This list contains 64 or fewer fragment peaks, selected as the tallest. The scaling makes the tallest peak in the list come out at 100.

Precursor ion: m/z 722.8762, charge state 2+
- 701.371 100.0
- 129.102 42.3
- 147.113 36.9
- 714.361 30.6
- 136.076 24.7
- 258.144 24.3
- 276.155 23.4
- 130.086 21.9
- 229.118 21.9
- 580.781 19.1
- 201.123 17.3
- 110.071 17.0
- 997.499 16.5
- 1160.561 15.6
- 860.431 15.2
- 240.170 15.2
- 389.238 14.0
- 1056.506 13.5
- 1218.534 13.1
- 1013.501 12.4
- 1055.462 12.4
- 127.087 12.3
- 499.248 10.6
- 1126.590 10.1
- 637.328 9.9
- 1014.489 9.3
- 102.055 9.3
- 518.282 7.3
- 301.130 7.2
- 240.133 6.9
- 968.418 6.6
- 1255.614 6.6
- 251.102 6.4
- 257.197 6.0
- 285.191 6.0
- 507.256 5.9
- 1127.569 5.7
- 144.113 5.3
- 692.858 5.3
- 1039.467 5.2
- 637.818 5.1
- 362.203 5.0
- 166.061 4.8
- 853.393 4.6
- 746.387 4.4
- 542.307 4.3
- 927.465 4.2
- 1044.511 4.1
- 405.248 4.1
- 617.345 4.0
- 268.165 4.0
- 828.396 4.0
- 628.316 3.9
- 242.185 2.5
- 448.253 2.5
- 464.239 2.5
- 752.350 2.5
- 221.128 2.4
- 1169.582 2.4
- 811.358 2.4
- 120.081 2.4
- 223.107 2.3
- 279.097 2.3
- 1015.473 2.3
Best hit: (carb)-KLYHNEVEIEK (confidence 99%)
Modifications: carbamylation on the N-terminus; Chemical formula: C64H101N17O21; Theoretical neutral mass: 1443.7358 Da; Mass error: +1.4 ppm; Explained intensity: 63%; Backbone bonds with an ion: 10 of 10; Source protein: Structural maintenance of chromosomes protein 1A (SMC1A, Q14683); Protein's organism: Homo sapiens; Measured neutral mass: 1443.738 Da; Order not shown by the fragments: none
Fragment ions: Imm-E (102.055), Imm-H (110.071), y1-H2O (129.102), y1-NH3 (130.086), Imm-Y (136.076), a1 (144.113), y1 (147.113), internal EV-CO (201.123), internal EV (229.118), a2 (257.197), y2-H2O (258.144), b2-NH3 (268.165), y2 (276.155), b2 (285.191), internal YH (301.130), y3 (389.238), b3 (448.253), b7++ (464.239), y8++ (499.248), y4 (518.282), y9++ (580.781), y5 (617.345), y10-H2O++ (628.316), y10++ (637.328), p-NH3++ (714.361), y6 (746.387), b6 (828.396), y7 (860.431), b7 (927.465), y8 (997.499), b8-NH3 (1039.467), b8 (1056.506), y9 (1160.561), b9 (1169.582), y10-H2O (1255.614)

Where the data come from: The sample comes from Homo sapiens. The sample: strain: LoVo. Peptide fragmentation: HCD.